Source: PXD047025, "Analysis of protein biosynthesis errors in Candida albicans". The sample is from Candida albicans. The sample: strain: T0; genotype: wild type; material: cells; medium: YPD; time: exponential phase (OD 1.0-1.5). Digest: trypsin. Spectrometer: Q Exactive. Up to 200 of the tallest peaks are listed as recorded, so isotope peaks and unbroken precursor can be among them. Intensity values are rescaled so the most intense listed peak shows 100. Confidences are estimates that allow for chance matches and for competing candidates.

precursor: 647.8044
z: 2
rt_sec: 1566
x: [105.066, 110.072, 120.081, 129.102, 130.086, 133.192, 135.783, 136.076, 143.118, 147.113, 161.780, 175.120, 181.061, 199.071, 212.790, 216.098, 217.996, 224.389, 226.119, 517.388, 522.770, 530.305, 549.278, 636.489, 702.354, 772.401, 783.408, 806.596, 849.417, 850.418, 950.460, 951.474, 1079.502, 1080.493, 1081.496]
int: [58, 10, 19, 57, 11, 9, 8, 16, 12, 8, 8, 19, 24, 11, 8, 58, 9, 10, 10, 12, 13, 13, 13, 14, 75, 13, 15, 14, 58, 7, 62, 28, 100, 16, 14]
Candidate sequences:
1. SQETFD(cam)ANVAR (prob. 90%)
Calculated mass: 1293.5949 Da
Precursor mass error: -0.5 ppm
Cleavages seen: 6 of 10
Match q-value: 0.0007
Precursor neutral mass: 1293.594 Da
Ions assigned: y9 at 1079.502, y6 at 702.354, y8 at 950.460, y7 at 849.417, b2 at 216.098, y1 at 175.120, Imm-F at 120.081, y5 at 530.305, b2-NH3 at 199.071, y7 13C at 850.418